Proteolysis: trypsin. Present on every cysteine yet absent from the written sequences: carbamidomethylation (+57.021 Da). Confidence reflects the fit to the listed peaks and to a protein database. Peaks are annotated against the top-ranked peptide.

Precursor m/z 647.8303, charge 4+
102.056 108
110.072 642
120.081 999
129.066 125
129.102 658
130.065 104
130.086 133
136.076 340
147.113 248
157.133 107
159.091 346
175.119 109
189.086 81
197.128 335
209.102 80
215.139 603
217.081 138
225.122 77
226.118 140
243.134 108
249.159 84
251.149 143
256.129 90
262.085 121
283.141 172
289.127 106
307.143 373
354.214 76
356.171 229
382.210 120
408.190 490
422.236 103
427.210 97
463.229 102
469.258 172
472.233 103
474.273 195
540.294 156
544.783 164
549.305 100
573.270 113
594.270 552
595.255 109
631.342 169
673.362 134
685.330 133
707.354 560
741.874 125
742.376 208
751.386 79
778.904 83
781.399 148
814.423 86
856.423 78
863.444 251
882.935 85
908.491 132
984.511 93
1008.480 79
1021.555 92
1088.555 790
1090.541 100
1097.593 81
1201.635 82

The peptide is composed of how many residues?
It contains 22 residues.

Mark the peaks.
147.11: y_1
307.14: y_2
408.19: y_3
594.27: y_4
707.35: y_5
863.44: y_7
1088.56: y_9
544.78: y_9 2+
1201.64: y_10
778.90: y_13 2+
814.42: y_14 2+
243.13: b_2
463.23: b_12 3+
129.10: y_1-H2O
130.09: y_1-NH3
289.13: y_4-NH3 2+
225.12: b_2-H2O
742.38: b_6-H2O
856.42: b_7-H2O
472.23: b_8-H2O 2+
685.33: b_12-H2O 2+
741.87: b_13-H2O 2+
882.94: b_16-H2O 2+
102.06: a_1
215.14: a_2
209.10: internal AH
226.12: internal PQ
251.15: internal HL
262.09: internal M(ox)N
283.14: internal PQG
356.17: internal FAH
382.21: internal PQGV
427.21: internal AFAH
469.26: internal FAHL
110.07: immonium H
120.08: immonium F
159.09: immonium W

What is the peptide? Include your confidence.
EIIKEM(ox)NSAFAHLPQGVLWTCK
Estimated probability: 99%
Lower-ranked matches: none found